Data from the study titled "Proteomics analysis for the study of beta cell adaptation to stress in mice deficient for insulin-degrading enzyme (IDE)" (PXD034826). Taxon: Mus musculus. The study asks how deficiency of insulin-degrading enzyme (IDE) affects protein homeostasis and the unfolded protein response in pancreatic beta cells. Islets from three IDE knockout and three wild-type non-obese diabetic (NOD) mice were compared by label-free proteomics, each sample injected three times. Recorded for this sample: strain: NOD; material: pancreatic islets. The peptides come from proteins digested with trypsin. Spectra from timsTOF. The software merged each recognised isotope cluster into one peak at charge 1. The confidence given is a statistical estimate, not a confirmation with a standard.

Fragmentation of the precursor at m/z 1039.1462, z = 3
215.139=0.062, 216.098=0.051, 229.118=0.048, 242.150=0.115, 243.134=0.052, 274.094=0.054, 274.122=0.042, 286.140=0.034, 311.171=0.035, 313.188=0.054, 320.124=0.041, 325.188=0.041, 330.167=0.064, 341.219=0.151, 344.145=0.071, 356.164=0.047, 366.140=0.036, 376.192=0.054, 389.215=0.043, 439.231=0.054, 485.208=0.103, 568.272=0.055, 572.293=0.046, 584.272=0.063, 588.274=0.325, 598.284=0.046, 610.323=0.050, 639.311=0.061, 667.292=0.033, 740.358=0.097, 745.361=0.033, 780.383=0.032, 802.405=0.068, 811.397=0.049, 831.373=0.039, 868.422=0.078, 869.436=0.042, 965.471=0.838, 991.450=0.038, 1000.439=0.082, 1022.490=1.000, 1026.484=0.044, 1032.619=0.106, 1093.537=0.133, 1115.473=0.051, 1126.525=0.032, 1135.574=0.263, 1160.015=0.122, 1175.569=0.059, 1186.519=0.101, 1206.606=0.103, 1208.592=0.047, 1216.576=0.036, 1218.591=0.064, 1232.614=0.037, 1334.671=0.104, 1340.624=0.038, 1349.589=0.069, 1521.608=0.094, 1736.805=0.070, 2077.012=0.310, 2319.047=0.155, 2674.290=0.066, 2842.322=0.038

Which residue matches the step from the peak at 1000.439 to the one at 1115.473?
Difference 115.034, in line with aspartate (D) (residue mass 115.027).

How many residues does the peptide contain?
It contains 29 residues.

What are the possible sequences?
SEGPLNC(+57.02)EIDAYGDFLQALGPGATAEYTR
Confidence: 99%

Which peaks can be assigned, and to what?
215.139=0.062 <int EI-CO>, 216.098=0.051 <n/a>, 229.118=0.048 <int ID>, 242.150=0.115 <int LQ>, 243.134=0.052 <int EI>, 274.094=0.054 <n/a>, 274.122=0.042 <n/a>, 286.140=0.034 <n/a>, 311.171=0.035 <n/a>, 313.188=0.054 <int LQA>, 320.124=0.041 <int GDF>, 325.188=0.041 <int PLN>, 330.167=0.064 <n/a>, 341.219=0.151 <n/a>, 344.145=0.071 <n/a>, 356.164=0.047 <n/a>, 366.140=0.036 <n/a>, 376.192=0.054 <n/a>, 389.215=0.043 <n/a>, 439.231=0.054 <y3>, 485.208=0.103 <n/a>, 568.272=0.055 <y4>, 572.293=0.046 <n/a>, 584.272=0.063 <n/a>, 588.274=0.325 <n/a>, 598.284=0.046 <b6>, 610.323=0.050 <n/a>, 639.311=0.061 <y5>, 667.292=0.033 <n/a>, 740.358=0.097 <y6>, 745.361=0.033 <n/a>, 780.383=0.032 <n/a>, 802.405=0.068 <n/a>, 811.397=0.049 <y7>, 831.373=0.039 <n/a>, 868.422=0.078 <y8>, 869.436=0.042 <n/a>, 965.471=0.838 <y9>, 991.450=0.038 <n/a>, 1000.439=0.082 <b9>, 1022.490=1.000 <y10>, 1026.484=0.044 <n/a>, 1032.619=0.106 <n/a>, 1093.537=0.133 <n/a>, 1115.473=0.051 <b10>, 1126.525=0.032 <n/a>, 1135.574=0.263 <y11>, 1160.015=0.122 <n/a>, 1175.569=0.059 <n/a>, 1186.519=0.101 <b11>, 1206.606=0.103 <y12>, 1208.592=0.047 <n/a>, 1216.576=0.036 <n/a>, 1218.591=0.064 <n/a>, 1232.614=0.037 <n/a>, 1334.671=0.104 <y13>, 1340.624=0.038 <n/a>, 1349.589=0.069 <n/a>, 1521.608=0.094 <b14>, 1736.805=0.070 <n/a>, 2077.012=0.310 <n/a>, 2319.047=0.155 <n/a>, 2674.290=0.066 <n/a>, 2842.322=0.038 <y26>

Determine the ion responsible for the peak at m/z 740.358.
mz=740.358; ion=y6; description=the last 6 residues (TAEYTR), charge 1+

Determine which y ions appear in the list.
y3, y4, y5, y6, y7, y8, y9, y10, y11, y12, y13 and y26.

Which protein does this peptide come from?
Fucose-1-phosphate guanylyltransferase (Fpgt, G5E8F4), residues 282 to 310.

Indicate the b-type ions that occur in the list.
b6, b9, b10, b11 and b14.